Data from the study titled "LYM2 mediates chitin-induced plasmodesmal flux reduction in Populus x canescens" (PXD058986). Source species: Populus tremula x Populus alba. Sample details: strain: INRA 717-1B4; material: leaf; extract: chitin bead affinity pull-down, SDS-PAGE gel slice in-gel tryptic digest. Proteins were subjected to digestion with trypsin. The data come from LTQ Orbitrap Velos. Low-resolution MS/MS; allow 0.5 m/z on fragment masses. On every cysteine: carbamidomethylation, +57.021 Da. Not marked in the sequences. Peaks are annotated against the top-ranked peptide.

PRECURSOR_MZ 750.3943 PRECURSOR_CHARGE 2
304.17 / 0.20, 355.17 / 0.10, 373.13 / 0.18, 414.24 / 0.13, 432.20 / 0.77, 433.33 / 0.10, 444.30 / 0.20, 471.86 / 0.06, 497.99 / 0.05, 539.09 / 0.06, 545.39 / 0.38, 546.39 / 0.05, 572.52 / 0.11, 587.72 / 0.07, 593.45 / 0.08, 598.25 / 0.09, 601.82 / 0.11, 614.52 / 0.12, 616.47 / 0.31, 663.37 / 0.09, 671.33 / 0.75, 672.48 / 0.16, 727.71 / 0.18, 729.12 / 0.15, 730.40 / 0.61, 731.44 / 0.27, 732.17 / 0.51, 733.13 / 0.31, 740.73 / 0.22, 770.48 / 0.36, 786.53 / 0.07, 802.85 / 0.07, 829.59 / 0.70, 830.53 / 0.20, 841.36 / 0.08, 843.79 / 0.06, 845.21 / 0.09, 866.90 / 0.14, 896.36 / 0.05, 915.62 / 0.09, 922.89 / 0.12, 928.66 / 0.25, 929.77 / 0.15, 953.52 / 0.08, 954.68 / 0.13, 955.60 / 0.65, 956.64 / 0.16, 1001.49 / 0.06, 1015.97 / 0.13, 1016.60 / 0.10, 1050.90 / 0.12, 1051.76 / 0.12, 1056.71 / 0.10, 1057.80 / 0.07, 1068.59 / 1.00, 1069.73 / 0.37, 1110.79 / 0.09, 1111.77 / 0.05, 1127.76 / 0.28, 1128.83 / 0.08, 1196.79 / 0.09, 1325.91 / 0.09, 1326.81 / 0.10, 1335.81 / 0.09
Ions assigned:
m/z 304.17: y2
m/z 432.20: y3
m/z 545.39: y4
m/z 616.47: y5
m/z 730.40: y6
m/z 829.59: y7
m/z 928.66: y8
m/z 1056.71: y9
m/z 1127.76: y10
m/z 373.13: b4
m/z 444.30: b5
m/z 572.52: b6
m/z 671.33: b7
m/z 770.48: b8
m/z 955.60: b10
m/z 1068.59: b11
m/z 1196.79: b12
m/z 1325.91: b13
m/z 414.24: y3-H2O
m/z 355.17: b4-H2O
m/z 1051.76: b11-NH3
m/z 433.33: y3+i
m/z 546.39: y4+i
m/z 672.48: b7+i
m/z 731.44: y6+i
m/z 830.53: y7+i
m/z 929.77: y8+i
m/z 956.64: b10+i
m/z 1057.80: y9+i
m/z 1069.73: b11+i
m/z 1128.83: y10+i
Best hit: [Formyl]-ASSVAQVVNALQER (very likely, 90%)
Backbone bonds with an ion: 10 of 13 | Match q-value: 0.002